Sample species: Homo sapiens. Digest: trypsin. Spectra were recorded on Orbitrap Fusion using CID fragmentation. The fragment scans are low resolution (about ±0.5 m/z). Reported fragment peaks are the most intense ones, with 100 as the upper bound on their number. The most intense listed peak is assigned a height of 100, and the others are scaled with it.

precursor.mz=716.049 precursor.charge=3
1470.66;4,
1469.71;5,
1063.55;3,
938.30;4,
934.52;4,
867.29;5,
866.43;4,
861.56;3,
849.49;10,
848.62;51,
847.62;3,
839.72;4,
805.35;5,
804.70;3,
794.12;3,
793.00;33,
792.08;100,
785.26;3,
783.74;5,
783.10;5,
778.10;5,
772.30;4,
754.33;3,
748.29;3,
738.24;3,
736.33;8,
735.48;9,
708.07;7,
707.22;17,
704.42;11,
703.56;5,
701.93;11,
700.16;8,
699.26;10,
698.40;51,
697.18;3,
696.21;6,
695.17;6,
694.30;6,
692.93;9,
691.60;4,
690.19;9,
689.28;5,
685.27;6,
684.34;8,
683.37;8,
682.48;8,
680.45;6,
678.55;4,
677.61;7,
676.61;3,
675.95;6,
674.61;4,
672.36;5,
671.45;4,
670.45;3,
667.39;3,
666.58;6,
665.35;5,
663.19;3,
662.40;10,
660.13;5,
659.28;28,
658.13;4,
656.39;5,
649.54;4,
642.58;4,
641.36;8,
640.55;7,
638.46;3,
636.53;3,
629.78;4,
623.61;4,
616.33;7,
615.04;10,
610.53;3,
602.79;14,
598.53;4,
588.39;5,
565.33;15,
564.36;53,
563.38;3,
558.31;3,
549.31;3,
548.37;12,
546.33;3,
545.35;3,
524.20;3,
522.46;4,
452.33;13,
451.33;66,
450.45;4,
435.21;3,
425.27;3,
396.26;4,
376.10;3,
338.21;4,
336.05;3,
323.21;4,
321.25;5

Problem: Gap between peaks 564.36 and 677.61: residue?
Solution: Delta = 113.25; match: leucine or isoleucine (L/I) (residue mass 113.08).

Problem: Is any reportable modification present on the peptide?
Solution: Yes, it is modified: a TMTpro tag on K15.

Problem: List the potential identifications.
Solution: SAIYQLEEEYENLLK[TMTpro] (99%)

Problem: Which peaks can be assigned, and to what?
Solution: 435.21 b4+ | 451.33 y1+ | 452.33 y1+ 13C | 563.38 b5+ | 564.36 y2+ | 565.33 y2+ 13C | 659.28 b6-NH3+ | 660.13 b6-NH3+ 13C | 662.40 y8-H2O++ | 671.45 y8++ | 677.61 y3+ | 678.55 y3+ 13C | 735.48 b12++ | 792.08 b13++ | 805.35 b7+ | 848.62 b14++ | 934.52 b8+ | 1063.55 b9+ | 1469.71 b12+

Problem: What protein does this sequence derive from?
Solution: Desmoplakin (DSP, P15924), residues 246 to 260.